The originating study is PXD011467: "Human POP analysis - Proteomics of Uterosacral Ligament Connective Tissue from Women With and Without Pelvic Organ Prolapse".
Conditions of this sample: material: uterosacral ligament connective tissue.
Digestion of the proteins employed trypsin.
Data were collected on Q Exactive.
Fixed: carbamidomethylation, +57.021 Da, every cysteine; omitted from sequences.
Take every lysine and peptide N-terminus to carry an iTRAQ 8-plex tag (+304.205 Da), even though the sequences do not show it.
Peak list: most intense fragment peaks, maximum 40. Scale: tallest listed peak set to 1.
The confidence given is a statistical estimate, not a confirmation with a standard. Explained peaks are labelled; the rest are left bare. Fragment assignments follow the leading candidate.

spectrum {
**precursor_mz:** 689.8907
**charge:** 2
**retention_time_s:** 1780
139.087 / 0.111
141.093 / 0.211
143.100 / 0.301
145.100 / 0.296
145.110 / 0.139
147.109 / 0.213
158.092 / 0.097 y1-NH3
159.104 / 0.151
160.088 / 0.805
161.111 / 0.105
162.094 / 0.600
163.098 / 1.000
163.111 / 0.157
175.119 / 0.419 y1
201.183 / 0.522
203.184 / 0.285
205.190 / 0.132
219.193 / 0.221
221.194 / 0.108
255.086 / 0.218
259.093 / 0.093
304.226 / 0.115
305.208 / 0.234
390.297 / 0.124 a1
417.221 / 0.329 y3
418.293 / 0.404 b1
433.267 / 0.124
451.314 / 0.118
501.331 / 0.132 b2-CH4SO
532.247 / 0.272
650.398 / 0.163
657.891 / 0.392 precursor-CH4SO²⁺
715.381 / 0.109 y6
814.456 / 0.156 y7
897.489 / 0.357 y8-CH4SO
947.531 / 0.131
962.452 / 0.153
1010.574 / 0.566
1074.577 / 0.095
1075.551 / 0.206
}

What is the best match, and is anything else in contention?
LM[Oxidation]VQAVNQR
Est. probability: 0.99
Could also be: n/a

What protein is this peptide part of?
Palladin (PALLD, Q8WX93), residues 1090 to 1098.

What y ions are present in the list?
y1, y3, y6 and y7.

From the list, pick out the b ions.
b1.

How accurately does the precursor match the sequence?
That is an error of -2.7 ppm, since the calculated m/z is 689.8925.